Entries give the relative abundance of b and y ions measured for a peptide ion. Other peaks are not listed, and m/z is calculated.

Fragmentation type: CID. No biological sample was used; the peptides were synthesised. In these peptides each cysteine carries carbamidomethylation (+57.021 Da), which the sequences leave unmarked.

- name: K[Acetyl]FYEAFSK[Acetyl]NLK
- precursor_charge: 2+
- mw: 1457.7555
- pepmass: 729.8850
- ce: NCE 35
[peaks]
260.197[20] <y_2>
318.181[280] <b_2>
374.240[90] <y_3>
481.245[360] <b_3>
544.345[120] <y_4>
571.298[10] <y_9²⁺>
610.287[210] <b_4>
631.377[500] <y_5>
656.832[10] <b_10²⁺>
681.324[220] <b_5>
778.446[589] <y_6>
828.393[210] <b_6>
849.483[539] <y_7>
915.425[40] <b_7>
978.525[490] <y_8>
1085.530[100] <b_8>
1141.589[999] <y_9>
1199.573[30] <b_9>
1288.657[40] <y_10>
1312.657[110] <b_10>
END

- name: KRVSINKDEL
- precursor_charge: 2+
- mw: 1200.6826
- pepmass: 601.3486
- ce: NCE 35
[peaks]
261.145[20] <y_2>
285.203[10] <b_2>
384.272[10] <b_3>
413.767[90] <b_7²⁺>
471.304[190] <b_4>
504.266[50] <y_4>
535.801[659] <b_9²⁺>
537.301[40] <y_9²⁺>
584.388[999] <b_5>
618.309[30] <y_5>
698.431[80] <b_6>
826.526[110] <b_7>
917.494[20] <y_8>
941.553[90] <b_8>
END

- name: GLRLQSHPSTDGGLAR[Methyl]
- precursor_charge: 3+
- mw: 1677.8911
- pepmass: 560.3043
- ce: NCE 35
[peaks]
171.113[10] <b_2>
189.135[30] <y_1>
260.172[10] <y_2>
327.214[20] <b_3>
373.256[80] <y_3>
396.727[290] <b_7²⁺>
430.277[50] <y_4>
440.298[10] <b_4>
444.233[999] <y_9²⁺>
445.254[80] <b_8²⁺>
487.299[280] <y_5>
488.770[200] <b_9²⁺>
512.762[30] <y_10²⁺>
539.294[120] <b_10²⁺>
568.357[40] <b_5>
596.807[240] <b_11²⁺>
602.326[150] <y_6>
620.307[20] <y_12²⁺>
625.318[20] <b_12²⁺>
653.829[20] <b_13²⁺>
655.389[80] <b_6>
676.849[20] <y_13²⁺>
703.373[270] <y_7>
710.371[40] <b_14²⁺>
745.889[30] <b_15²⁺>
754.900[30] <y_14²⁺>
790.405[170] <y_8>
792.448[869] <b_7>
887.458[320] <y_9>
889.500[20] <b_8>
END

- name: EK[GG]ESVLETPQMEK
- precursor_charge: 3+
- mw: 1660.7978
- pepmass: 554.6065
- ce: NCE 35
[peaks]
251.119[10] <b_3²⁺>
276.155[50] <y_2>
316.657[290] <y_5²⁺>
344.169[50] <b_5²⁺>
367.181[340] <y_6²⁺>
372.188[60] <b_2>
400.711[290] <b_6²⁺>
407.196[110] <y_3>
431.702[150] <y_7²⁺>
465.232[340] <b_7²⁺>
488.244[410] <y_8²⁺>
501.230[150] <b_3>
515.756[500] <b_8²⁺>
535.254[160] <y_4>
564.283[20] <b_9²⁺>
581.295[10] <y_10²⁺>
588.262[20] <b_4>
628.312[110] <b_10²⁺>
632.307[999] <y_5>
645.816[30] <y_11²⁺>
687.331[410] <b_5>
693.832[110] <b_11²⁺>
733.355[709] <y_6>
758.353[190] <b_12²⁺>
766.885[70] <y_12²⁺>
800.415[190] <b_6>
862.398[599] <y_7>
929.457[160] <b_7>
975.482[40] <y_8>
1030.505[50] <b_8>
END